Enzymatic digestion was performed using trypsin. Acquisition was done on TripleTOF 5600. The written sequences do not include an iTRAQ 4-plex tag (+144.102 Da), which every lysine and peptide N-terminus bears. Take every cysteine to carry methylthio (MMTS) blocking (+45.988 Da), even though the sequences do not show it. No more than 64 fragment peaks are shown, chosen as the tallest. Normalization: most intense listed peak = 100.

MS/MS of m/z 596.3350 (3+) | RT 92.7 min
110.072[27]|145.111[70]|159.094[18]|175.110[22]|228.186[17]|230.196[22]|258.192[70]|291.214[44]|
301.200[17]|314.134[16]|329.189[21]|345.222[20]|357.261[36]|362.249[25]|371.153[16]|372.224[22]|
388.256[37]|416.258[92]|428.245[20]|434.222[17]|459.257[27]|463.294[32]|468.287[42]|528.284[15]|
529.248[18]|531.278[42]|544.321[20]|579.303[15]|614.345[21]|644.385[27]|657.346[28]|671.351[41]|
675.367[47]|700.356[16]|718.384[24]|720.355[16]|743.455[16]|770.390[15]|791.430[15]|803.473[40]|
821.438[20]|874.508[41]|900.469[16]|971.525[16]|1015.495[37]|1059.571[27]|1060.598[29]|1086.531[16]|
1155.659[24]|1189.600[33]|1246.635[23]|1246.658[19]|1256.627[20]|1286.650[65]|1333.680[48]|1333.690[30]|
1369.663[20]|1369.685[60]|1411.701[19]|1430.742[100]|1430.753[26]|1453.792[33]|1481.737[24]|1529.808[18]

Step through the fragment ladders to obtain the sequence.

For the precursor at m/z 596.3350 in charge state 3+, the neutral mass is 1785.983 Da.

For the y series, read from the C-terminus and start from water plus a proton (19.018):
y ion 345.222: +326.204 = an open gap
y ion 416.258: +71.036 = A
y ion 531.278: +115.020 = D
y ion 803.473: +272.195 = K(+144.10)
y ion 874.508: +71.035 = A
y ion 1060.598: +186.090 = W
y ion 1246.658: +186.060 = a gap, perhaps W, or A + D, or E + G
y ion 1333.690: +87.032 = S
y ion 1430.753: +97.063 = P
y ion 1529.808: +99.055 = V
From the end of the y ladder to the whole peptide (MH+): 257.18 = L/I with the terminal +144.10

b series (read from the N-terminus; start 1.007, a proton):
b1 258.192: +257.185 = L/I with the terminal +144.10
b2 357.261: +99.069 = V

Sequence with mass gaps: LVPS(186.060 Da)WAKDA(326.204 Da). Read L as L or I.

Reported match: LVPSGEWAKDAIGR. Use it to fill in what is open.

186.060: GE, 186.064 by calculation
326.204: IGR, 326.207 by calculation
Whole peptide: calculated 1785.998 Da, measured 1785.983.

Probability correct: 99%
Peak identities: 159.094 is immonium W; 230.196 is a1; 258.192 is b1; 345.222 is y3; 357.261 is b2; 371.153 is internal-PSGE; 416.258 is y4; 531.278 is y5; 803.473 is y6; 874.508 is y7; 1060.598 is y8; 1246.658 is y10; 1333.690 is y11; 1430.753 is y12; 1529.808 is y13